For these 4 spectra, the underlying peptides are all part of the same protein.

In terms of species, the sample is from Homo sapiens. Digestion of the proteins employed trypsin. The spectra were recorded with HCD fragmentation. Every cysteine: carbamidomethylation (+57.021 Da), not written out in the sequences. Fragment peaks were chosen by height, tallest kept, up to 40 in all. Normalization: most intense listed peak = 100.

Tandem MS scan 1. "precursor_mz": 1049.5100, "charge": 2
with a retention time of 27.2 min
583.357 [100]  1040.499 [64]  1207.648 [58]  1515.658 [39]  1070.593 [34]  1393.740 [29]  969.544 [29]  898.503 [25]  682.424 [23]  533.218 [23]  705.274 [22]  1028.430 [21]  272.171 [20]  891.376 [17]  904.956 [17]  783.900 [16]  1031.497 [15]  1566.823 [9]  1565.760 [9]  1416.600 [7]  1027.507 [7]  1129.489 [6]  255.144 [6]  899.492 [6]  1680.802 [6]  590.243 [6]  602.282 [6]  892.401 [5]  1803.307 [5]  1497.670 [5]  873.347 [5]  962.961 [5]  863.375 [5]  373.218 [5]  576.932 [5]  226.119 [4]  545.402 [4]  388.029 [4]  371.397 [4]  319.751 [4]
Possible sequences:
1. SSDKDGDSVHTASEVPLTPR (prob. 99%)
Ion assignments:
583.357 [100][y5]  1040.499 [64][p-H2O 2+]  1207.648 [58][y11]  1515.658 [39][b15]  1070.593 [34][y10]  1393.740 [29][y13]  969.544 [29][y9]  898.503 [25][y8]  682.424 [23][y6]  533.218 [23][b5]  705.274 [22][b7]  1028.430 [21][b10]  272.171 [20][y2]  891.376 [17][b9]  904.956 [17][y17 2+]  783.900 [16][unknown]  1031.497 [15][unknown]  1566.823 [9][unknown]  1565.760 [9][unknown]  1416.600 [7][b14]  1027.507 [7][unknown]  1129.489 [6][b11]  255.144 [6][y2-NH3]  899.492 [6][unknown]  1680.802 [6][y16]  590.243 [6][b6]  602.282 [6][unknown]  892.401 [5][unknown]  1803.307 [5][unknown]  1497.670 [5][b15-H2O]  873.347 [5][b9-H2O]  962.961 [5][unknown]  863.375 [5][a9]  373.218 [5][y3]  576.932 [5][unknown]  226.119 [4][unknown]  545.402 [4][unknown]  388.029 [4][unknown]  371.397 [4][unknown]  319.751 [4][unknown]

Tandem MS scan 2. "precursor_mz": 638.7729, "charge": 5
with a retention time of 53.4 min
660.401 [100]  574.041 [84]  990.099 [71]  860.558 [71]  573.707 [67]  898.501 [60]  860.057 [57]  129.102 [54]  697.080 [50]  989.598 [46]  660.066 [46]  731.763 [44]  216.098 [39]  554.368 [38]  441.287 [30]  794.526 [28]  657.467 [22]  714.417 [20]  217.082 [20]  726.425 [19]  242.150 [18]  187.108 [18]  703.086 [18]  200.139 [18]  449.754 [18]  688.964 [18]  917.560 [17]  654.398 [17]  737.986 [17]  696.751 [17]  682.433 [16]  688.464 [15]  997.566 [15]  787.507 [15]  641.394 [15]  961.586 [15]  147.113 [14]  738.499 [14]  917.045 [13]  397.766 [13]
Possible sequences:
1. AKQLLQTDVSQGSDPFVKIQLVHGLKLVK (prob. 99%)
Ion assignments:
660.401 [100][y18 3+ M+1]  574.041 [84][y15 3+ M+1]  990.099 [71][y18 2+ M+1]  860.558 [71][y15 2+ M+1]  573.707 [67][y15 3+]  898.501 [60][b8]  860.057 [57][y15 2+]  129.102 [54][y1-H2O]  697.080 [50][unknown]  989.598 [46][y18 2+]  660.066 [46][y18 3+]  731.763 [44][y20 3+]  216.098 [39][SQ internal]  554.368 [38][b5]  441.287 [30][b4]  794.526 [28][y7]  657.467 [22][y6]  714.417 [20][unknown]  217.082 [20][TD internal]  726.425 [19][unknown]  242.150 [18][QL internal]  187.108 [18][VS internal]  703.086 [18][unknown]  200.139 [18][b2]  449.754 [18][b8 2+]  688.964 [18][y12 2+ M+1]  917.560 [17][unknown]  654.398 [17][unknown]  737.986 [17][unknown]  696.751 [17][unknown]  682.433 [16][unknown]  688.464 [15][y12 2+]  997.566 [15][b9]  787.507 [15][unknown]  641.394 [15][unknown]  961.586 [15][unknown]  147.113 [14][y1]  738.499 [14][unknown]  917.045 [13][unknown]  397.766 [13][y7 2+]

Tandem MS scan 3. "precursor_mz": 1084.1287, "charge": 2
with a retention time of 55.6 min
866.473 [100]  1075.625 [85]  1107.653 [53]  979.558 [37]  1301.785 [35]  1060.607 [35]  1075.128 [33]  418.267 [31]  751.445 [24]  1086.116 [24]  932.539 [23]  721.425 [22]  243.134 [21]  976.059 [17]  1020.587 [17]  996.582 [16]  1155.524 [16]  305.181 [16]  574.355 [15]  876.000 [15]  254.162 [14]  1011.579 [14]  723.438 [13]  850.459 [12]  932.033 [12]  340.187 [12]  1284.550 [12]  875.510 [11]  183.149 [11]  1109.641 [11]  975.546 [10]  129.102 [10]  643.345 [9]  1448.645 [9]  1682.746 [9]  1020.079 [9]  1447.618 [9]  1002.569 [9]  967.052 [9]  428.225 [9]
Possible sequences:
1. RPSSPLIDIKPIEFGVLSAK (prob. 99%)
Ion assignments:
866.473 [100][b8]  1075.625 [85][p-NH3 2+]  1107.653 [53][b10]  979.558 [37][b9]  1301.785 [35][y12]  1060.607 [35][y10]  1075.128 [33][p-H2O 2+]  418.267 [31][y4]  751.445 [24][b7]  1086.116 [24][unknown]  932.539 [23][b17 2+ M+1]  721.425 [22][y7]  243.134 [21][IE internal]  976.059 [17][unknown]  1020.587 [17][unknown]  996.582 [16][unknown]  1155.524 [16][unknown]  305.181 [16][y3]  574.355 [15][y6]  876.000 [15][unknown]  254.162 [14][b2]  1011.579 [14][unknown]  723.438 [13][unknown]  850.459 [12][y8]  932.033 [12][b17 2+]  340.187 [12][PIE internal]  1284.550 [12][unknown]  875.510 [11][unknown]  183.149 [11][unknown]  1109.641 [11][unknown]  975.546 [10][b18 2+]  129.102 [10][y1-H2O]  643.345 [9][PIEFGV internal]  1448.645 [9][unknown]  1682.746 [9][unknown]  1020.079 [9][unknown]  1447.618 [9][unknown]  1002.569 [9][b19-NH3 2+]  967.052 [9][b18-NH3 2+]  428.225 [9][b4]

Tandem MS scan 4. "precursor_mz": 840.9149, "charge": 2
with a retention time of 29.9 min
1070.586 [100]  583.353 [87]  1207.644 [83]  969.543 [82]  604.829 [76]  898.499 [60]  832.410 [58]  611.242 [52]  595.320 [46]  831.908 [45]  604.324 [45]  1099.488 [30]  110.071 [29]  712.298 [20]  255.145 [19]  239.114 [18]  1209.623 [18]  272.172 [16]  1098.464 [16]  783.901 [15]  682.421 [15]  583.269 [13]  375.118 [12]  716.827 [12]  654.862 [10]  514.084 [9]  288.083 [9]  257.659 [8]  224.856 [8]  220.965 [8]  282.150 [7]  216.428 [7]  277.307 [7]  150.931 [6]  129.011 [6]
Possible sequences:
1. DGDSVHTASEVPLTPR (prob. 99%)
Ion assignments:
1070.586 [100][y10]  583.353 [87][y5]  1207.644 [83][y11]  969.543 [82][y9]  604.829 [76][unknown]  898.499 [60][y8]  832.410 [58][p-NH3 2+]  611.242 [52][b6]  595.320 [46][y11-H2O 2+]  831.908 [45][p-H2O 2+]  604.324 [45][y11 2+]  1099.488 [30][unknown]  110.071 [29][imm(H)]  712.298 [20][b7]  255.145 [19][y2-NH3]  239.114 [18][HT internal]  1209.623 [18][unknown]  272.172 [16][y2]  1098.464 [16][b11]  783.901 [15][unknown]  682.421 [15][y6]  583.269 [13][unknown]  375.118 [12][b4]  716.827 [12][unknown]  654.862 [10][unknown]  514.084 [9][unknown]  288.083 [9][b3]  257.659 [8][unknown]  224.856 [8][unknown]  220.965 [8][unknown]  282.150 [7][unknown]  216.428 [7][unknown]  277.307 [7][unknown]  150.931 [6][unknown]  129.011 [6][unknown]

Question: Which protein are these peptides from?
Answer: Synaptotagmin-17 (SYT17, Q9BSW7).

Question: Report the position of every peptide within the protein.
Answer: SSDKDGDSVHTASEVPLTPR (66-85), DGDSVHTASEVPLTPR (70-85), RPSSPLIDIKPIEFGVLSAK (116-135), AKQLLQTDVSQGSDPFVKIQLVHGLKLVK (345-373).

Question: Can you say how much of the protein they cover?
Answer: 15%, that is 69 of 474 residues.